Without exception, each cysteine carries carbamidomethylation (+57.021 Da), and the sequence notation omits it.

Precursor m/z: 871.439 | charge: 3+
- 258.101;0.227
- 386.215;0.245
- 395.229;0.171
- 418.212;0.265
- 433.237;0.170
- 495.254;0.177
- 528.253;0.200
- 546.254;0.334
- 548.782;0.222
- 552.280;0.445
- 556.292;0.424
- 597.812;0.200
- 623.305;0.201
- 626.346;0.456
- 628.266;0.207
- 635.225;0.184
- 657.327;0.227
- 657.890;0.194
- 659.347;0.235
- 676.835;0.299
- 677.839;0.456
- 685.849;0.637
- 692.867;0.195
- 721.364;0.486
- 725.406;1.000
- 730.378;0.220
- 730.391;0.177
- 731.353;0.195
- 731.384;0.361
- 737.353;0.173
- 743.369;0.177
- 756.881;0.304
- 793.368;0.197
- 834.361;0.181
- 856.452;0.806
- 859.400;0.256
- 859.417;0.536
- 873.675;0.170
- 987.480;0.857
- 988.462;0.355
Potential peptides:
  PSSLLGAVMPASTSAAALQEALENAGR [90%]
Mods: none | Elemental formula: C110H186N32O39S | Backbone bonds with an ion: 9 of 26 | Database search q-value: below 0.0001 | Residues the ladder does not order: P1-A7, P10-S14, A15-L18, E23-R27
Labelled peaks: y5-H2O 528.25; y5 546.25; b7 626.35; y13++ 657.33; y6 659.35; b8 725.41; y7 730.38; b9 856.45; y8 859.42; y9 987.48

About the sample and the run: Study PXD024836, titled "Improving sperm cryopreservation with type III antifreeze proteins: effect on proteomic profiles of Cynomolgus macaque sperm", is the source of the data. Experimental condition: organism: Macaca fascicularis; material: sperm. Enzyme used for proteolysis: trypsin. Data acquired on timsTOF Pro.